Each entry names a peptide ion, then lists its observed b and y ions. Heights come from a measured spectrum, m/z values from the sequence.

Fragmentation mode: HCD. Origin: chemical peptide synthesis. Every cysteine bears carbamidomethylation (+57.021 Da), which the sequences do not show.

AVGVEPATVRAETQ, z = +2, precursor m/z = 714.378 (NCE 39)
147.076	12	y1
171.113	41	b2
228.134	62	b3
248.124	6	y2
327.203	6	b4
456.245	2	b5
486.759	2	y9(2+)
604.305	6	y5
703.373	7	y6
725.383	7	b8
804.421	11	y7
875.458	12	y8
972.511	100	y9
1101.553	22	y10
1200.622	1	y11
1257.643	11	y12

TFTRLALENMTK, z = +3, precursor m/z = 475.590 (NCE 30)
147.113	10	y1
248.160	13	y2
249.123	7	b2
253.640	2	b4(2+)
310.182	2	b5(2+)
379.201	4	y3
493.244	10	y4
506.272	5	b4
538.300	3	y9(2+)
588.824	100	y10(2+)
619.356	3	b5
622.286	13	y5
662.358	45	y11(2+)
690.393	13	b6
735.371	8	y6
803.477	3	b7
806.408	3	y7
919.492	2	y8
1046.563	1	b9

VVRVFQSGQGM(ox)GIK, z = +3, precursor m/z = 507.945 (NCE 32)
147.113	31	y1
159.113	4	y3(2+)
199.144	17	b2
227.660	3	b4(2+)
260.197	4	y2
301.195	8	b5(2+)
317.218	20	y3
325.171	4	y6(2+)
353.681	2	y7(2+)
355.245	33	b3
365.224	11	b6(2+)
397.197	4	y8(2+)
408.740	4	b7(2+)
437.251	3	b8(2+)
454.314	34	b4
464.254	7	y4
501.280	2	b9(2+)
521.275	85	y5
529.791	3	b10(2+)
601.382	100	b5
649.334	27	y6
662.346	29	y12(2+)
706.355	50	y7
711.880	22	y13(2+)
793.387	64	y8
816.473	11	b7
873.494	17	b8
921.446	2	y9
1058.574	1	b10

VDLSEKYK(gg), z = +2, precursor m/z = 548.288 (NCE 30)
215.103	56	b2
261.156	14	y1
328.187	10	b3
415.219	4	b4
424.219	23	y2
441.240	10	y6(2+)
498.753	4	y7(2+)
552.314	22	y3
681.357	29	y4
768.389	100	y5
881.473	52	y6
996.500	48	y7

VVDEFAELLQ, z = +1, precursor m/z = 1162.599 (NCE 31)
147.076	31	y1
260.160	41	y2
314.171	100	b3
443.214	54	b4
590.282	55	b5
661.319	64	b6
790.362	92	b7
903.446	24	b8

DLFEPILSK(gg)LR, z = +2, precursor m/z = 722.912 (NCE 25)
175.119	3	y1
229.118	26	b2
288.203	4	y2
376.187	43	b3
470.801	56	y7(2+)
505.229	34	b4
530.341	5	y3
535.322	9	y8(2+)
602.282	2	b5
608.856	18	y9(2+)
617.373	18	y4
665.398	1	y10(2+)
715.366	3	b6
730.457	12	y5
828.450	4	b7
843.541	4	y6
915.482	1	b8
940.594	100	y7
1069.636	15	y8
1216.705	4	y9

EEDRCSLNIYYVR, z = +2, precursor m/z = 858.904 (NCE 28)
175.119	33	y1
274.187	6	y2
437.251	8	y3
530.221	6	b4
559.251	7	b9(2+)
600.314	10	y4
672.348	85	y10(2+)
713.398	4	y5
729.862	100	y11(2+)
794.383	36	y12(2+)
827.441	12	y6
890.367	4	b7
940.525	6	y7
1004.410	8	b8
1027.557	9	y8
1117.494	10	b9
1187.588	16	y9
1280.558	15	b10
1443.621	9	b11
1542.689	13	b12

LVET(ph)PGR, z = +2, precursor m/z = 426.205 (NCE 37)
175.119	33	y1
213.160	12	b2
232.140	8	y2
329.193	100	y3
738.318	6	y6

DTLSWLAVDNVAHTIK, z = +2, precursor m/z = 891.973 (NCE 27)
147.113	11	y1
217.082	13	b2
260.197	7	y2
330.166	16	b3
361.245	17	y3
417.198	30	b4
498.303	20	y4
534.296	2	y10(2+)
569.341	18	y5
590.838	6	y11(2+)
603.277	13	b5
668.409	4	y6
683.878	17	y12(2+)
716.361	17	b6
727.394	22	y13(2+)
782.452	18	y7
783.936	10	y14(2+)
787.398	14	b7
834.459	4	y15(2+)
886.467	5	b8
897.479	47	y8
996.547	47	y9
1001.494	1	b9
1067.584	100	y10
1180.668	53	y11
1214.605	3	b11
1285.642	1	b12
1366.748	16	y12
1422.701	4	b13
1453.780	11	y13
1636.833	2	b15

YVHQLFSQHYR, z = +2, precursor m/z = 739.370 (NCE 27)
175.119	5	y1
263.139	2	b2
338.182	6	y2
400.198	26	b3
475.241	5	y3
528.257	15	b4
539.775	3	y8(2+)
603.300	4	y4
608.305	100	y9(2+)
641.341	12	b5
657.839	9	y10(2+)
690.332	14	y5
788.409	6	b6
837.400	27	y6
875.441	2	b7
950.484	32	y7
1003.500	2	b8
1078.543	33	y8
1140.558	3	b9
1215.602	7	y9
1303.622	1	b10

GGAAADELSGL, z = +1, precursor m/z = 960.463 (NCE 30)
132.102	8	y1
186.087	42	b3
189.123	14	y2
257.124	100	b4
276.155	36	y3
328.162	80	b5
389.239	15	y4
443.188	65	b6
518.282	10	y5
572.231	98	b7
685.315	56	b8
704.346	4	y7
772.347	23	b9
829.369	10	b10

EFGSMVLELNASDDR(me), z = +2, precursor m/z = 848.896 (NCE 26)
189.135	4	y1
277.118	3	b2
304.162	10	y2
334.140	3	b3
419.188	3	y3
506.221	13	y4
552.212	10	b5
577.258	12	y5
651.281	16	b6
691.301	42	y6
764.365	4	b7
804.385	40	y7
893.407	4	b8
933.427	61	y8
1006.491	3	b9
1046.511	100	y9
1145.580	46	y10
1191.571	3	b11
1276.620	14	y11
1363.652	5	y12
1420.674	10	y13

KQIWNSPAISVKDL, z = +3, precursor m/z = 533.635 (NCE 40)
132.102	13	y1
247.129	11	y2
257.161	11	b2
278.666	4	b4(2+)
335.687	7	b5(2+)
370.245	40	b3
375.224	100	y3
379.203	9	b6(2+)
421.753	13	y8(2+)
463.248	2	b8(2+)
474.292	22	y4
556.324	18	b4
561.324	56	y5
670.367	27	b5
674.408	24	y6
745.445	16	y7
757.399	31	b6
842.498	11	y8
925.489	18	b8